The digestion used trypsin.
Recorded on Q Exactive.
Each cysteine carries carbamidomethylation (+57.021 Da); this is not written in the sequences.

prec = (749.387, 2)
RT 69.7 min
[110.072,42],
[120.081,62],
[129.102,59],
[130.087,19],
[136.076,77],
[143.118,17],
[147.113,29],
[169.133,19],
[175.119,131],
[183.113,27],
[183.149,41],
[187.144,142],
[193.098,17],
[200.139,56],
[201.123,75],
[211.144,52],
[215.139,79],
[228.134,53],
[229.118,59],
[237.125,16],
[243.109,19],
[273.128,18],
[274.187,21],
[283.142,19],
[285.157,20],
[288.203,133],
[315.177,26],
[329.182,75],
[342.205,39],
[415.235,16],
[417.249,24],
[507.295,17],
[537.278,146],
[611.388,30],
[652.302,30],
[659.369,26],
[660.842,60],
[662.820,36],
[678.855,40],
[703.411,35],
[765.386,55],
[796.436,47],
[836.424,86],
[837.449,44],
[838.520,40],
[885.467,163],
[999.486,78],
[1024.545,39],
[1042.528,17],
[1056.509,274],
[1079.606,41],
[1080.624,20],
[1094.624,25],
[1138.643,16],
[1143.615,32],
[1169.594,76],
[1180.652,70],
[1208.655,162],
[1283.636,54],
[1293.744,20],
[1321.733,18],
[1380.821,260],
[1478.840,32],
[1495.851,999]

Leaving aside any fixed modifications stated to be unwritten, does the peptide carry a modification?
No, none to report.

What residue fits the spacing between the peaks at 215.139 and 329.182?
gap=114.043; residue=asparagine (N); residue mass=114.043

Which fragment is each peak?
y1 at 175.119 | y4 at 537.278 | y5 at 652.302 | y6 at 765.386 | y7 at 836.424 | y8 at 999.486 | y9 at 1056.509 | y10 at 1169.594 | y11 at 1283.636 | b2 at 215.139 | b3 at 329.182 | a2 at 187.144 | int. NLG at 285.157 | imm Y at 136.076

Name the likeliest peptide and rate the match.
TLNLGYALDYAQR 99%
Further peaks fit a co-eluting peptide: DILLRPELEELR [z=2] - b2 at 229.118 | y2 at 288.203 | b3 at 342.205 | b5 at 611.388 | y5 at 659.369 | y7 at 885.467 | b9 at 1079.606 | b10 at 1208.655 | b11 at 1321.733 | y11 at 1380.821